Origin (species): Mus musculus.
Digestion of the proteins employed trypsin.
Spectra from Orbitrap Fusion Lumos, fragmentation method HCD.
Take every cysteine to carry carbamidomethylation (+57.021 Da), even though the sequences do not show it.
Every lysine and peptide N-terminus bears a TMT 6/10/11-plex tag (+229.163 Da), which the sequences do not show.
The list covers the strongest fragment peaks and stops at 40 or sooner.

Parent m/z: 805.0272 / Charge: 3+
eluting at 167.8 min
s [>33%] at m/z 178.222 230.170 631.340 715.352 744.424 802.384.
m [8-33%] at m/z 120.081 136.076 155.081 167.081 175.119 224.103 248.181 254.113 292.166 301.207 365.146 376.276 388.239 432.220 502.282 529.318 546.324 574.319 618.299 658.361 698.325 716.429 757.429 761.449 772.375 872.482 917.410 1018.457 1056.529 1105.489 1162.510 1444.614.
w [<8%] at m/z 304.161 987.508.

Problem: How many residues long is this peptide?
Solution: A total of 19 residues.

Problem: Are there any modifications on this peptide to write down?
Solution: Yes, this peptide carries phosphorylation on S8.

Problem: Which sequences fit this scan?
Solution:
1) ASWGLQDS[+79.9663]PGSTDSPWQER, probability 99%

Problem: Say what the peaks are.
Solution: b4 (631.34), y6 (802.38), b5 (744.42), whole tag (230.17), y5 (715.35), a5 (716.43), b6 (872.48), b2 (388.24), y1 (175.12), y8 (1018.46), y10 (1162.51), b8-H3PO4 (1056.53), y7 (917.41), parent-H3PO4+++ (772.38), b3 (574.32), y9 (1105.49), b1 (301.21), a3 (546.32), y4 (618.30), y5-NH3 (698.33), int(PG) (155.08), y3 (432.22), y2 (304.16), b7 (987.51)

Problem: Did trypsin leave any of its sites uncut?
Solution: No missed sites.

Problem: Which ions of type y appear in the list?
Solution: y1, y2, y3, y4, y5, y6, y7, y8, y9 and y10.

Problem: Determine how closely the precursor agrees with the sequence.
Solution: The expected m/z is 805.0268, making the error +0.5 ppm.